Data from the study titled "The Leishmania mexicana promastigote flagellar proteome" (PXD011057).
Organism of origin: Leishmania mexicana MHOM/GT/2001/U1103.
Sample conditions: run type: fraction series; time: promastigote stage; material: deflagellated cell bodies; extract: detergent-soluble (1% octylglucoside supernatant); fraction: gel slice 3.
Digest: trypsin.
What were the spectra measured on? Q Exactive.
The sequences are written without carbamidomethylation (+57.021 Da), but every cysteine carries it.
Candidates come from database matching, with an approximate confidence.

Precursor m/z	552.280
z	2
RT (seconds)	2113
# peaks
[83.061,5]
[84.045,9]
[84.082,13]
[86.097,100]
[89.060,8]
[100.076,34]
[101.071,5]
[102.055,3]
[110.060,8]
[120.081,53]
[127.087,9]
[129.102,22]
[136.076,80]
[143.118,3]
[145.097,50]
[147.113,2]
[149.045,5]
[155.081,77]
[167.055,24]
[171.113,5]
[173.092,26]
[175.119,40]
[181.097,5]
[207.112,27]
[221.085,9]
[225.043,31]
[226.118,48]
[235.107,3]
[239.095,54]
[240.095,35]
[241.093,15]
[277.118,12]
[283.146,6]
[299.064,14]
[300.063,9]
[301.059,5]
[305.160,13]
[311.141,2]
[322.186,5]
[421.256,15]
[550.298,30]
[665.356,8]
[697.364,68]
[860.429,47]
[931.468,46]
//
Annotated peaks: y1 = 175.119, y2 = 322.186, y3 = 421.256, y4 = 550.298, y5 = 697.364, y6 = 860.429, y7 = 931.468, b2 = 173.092, y2-NH3 = 305.160, b2-H2O = 155.081, b3-H2O = 226.118, a2 = 145.097, int AY-CO = 207.112, int AY = 235.107, int FE = 277.118, int YF-CO = 283.146, int YF = 311.141, imm. E-H2O = 84.045, imm. E = 102.055, imm. F = 120.081, imm. Y = 136.076
Top hit: ATAYFEVFR (99%)
Elemental formula: C53H74N12O14 | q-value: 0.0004 | Protein match: C2 DOCK-type domain-containing protein (LMXM_08_29_0110, E9AM68) | Protein positions: 2343-2351 | Species: Leishmania mexicana | Measured neutral mass: 1102.545 Da